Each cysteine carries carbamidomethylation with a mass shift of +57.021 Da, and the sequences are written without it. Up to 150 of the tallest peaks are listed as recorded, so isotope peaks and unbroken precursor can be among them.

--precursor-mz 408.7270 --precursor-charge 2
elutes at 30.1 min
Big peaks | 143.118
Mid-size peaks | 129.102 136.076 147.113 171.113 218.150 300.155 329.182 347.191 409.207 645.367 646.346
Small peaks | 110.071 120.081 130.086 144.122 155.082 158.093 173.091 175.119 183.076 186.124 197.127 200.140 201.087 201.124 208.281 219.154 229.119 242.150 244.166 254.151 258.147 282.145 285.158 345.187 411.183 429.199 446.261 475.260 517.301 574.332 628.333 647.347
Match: GIEAVEAK
ID confidence: high, 99%
Modifications: none | Molecular formula: C35H61N9O13 | Backbone bonds with an ion: 6 of 7 | From protein: Malonyl-CoA:ACP transacylase (MAT) domain-containing protein (A0A3Q7ERM4) | Taxon: Solanum lycopersicum | Measured neutral mass: 815.439 Da
Annotated peaks: 147.113 (y1), 218.150 (y2), 347.191 (y3), 446.261 (y4), 517.301 (y5), 646.346 (y6), 171.113 (b2), 300.155 (b3), 129.102 (y1-H2O), 130.086 (y1-NH3), 200.140 (y2-H2O), 201.124 (y2-NH3), 329.182 (y3-H2O), 628.333 (y6-H2O), 282.145 (b3-H2O), 143.118 (a2), 173.091 (internal EA-CO), 183.076 (internal EA-H2O), 201.087 (internal EA), 229.119 (internal VE), 429.199 (internal EAVE), 144.122 (a2 iso1), 219.154 (y2 iso1), 647.347 (y6 iso1)

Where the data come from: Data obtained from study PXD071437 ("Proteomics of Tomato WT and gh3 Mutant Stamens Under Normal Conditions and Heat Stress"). The analysed material came from Solanum lycopersicum. Conditions of this sample: strain: Micro-Tom; material: stamens from 10 mm floral buds. Digest: trypsin. Instrument: Q Exactive.